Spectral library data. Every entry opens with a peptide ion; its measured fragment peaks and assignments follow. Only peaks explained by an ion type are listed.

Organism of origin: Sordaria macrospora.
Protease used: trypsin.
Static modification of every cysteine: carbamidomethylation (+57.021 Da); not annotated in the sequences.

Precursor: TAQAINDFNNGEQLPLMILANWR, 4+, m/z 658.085
187.071; 61 = internal GE
211.143; 201 = internal LP
242.150; 67 = internal QL
301.148; 211 = b3
315.131; 55 = internal GEQ
342.183; 73 = internal PLM
344.171; 37 = y2-NH3
372.187; 290 = b4
455.268; 46 = internal LPLM
475.243; 329 = y3
485.272; 186 = b5
546.279; 1000 = y4
599.315; 47 = b6
714.336; 84 = b7
772.447; 646 = y6
903.492; 373 = y7
1016.567; 124 = y8
1113.625; 894 = y9
Est. probability: 99%